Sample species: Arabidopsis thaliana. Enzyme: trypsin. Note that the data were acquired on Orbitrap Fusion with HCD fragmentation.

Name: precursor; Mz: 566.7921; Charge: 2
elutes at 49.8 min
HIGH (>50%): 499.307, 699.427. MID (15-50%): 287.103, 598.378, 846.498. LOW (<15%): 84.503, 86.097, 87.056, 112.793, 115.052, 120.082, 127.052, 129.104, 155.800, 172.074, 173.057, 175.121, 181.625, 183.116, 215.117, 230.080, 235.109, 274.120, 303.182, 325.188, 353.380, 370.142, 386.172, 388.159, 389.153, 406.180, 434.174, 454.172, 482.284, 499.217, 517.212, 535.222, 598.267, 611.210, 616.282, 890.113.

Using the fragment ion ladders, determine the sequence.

The precursor is at m/z 566.7921, its charge is 2+, and its neutral mass is 1131.570 Da.

Reading from the C-terminal end, the y series starts at water plus a proton (19.018):
y1 175.121: +156.103 = R
y2 303.182: +128.061 = Q
y4 499.307: +196.125 = a gap, perhaps P + V
y5 598.378: +99.071 = V
y6 699.427: +101.049 = T
y7 846.498: +147.071 = F
The gap from the last y ion to the whole peptide (MH+) is 286.08, which corresponds to residues not identified by this step

b ions, from the N-terminus, starting at a proton (1.007):
b(n) 115.052: +114.045 = perhaps N, or G + G
b(n) 172.074: +57.022 = G
b(n) 287.103: +115.029 = D
b(n) 434.174: +147.071 = F
b(n) 535.222: +101.048 = T

Together the steps give <114.045>GDFTV<196.125>QR, with each open stretch written as its mass.

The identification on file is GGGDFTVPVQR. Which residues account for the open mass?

The gap of 114.045 is GG, calculated 114.043.
The gap of 196.125 is PV, calculated 196.121.
The whole peptide comes to 1131.567 Da, against 1131.570 measured.

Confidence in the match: near certain, 99%
Ion assignments:
175.121,y1
303.182,y2
499.307,y4
598.378,y5
699.427,y6
846.498,y7
115.052,b2
172.074,b3
287.103,b4
434.174,b5
535.222,b6
482.284,y4-NH3
517.212,b6-H2O
616.282,b7-H2O
87.056,a2
406.180,a5
173.057,int GD
230.080,int GGD
120.082,imm(F)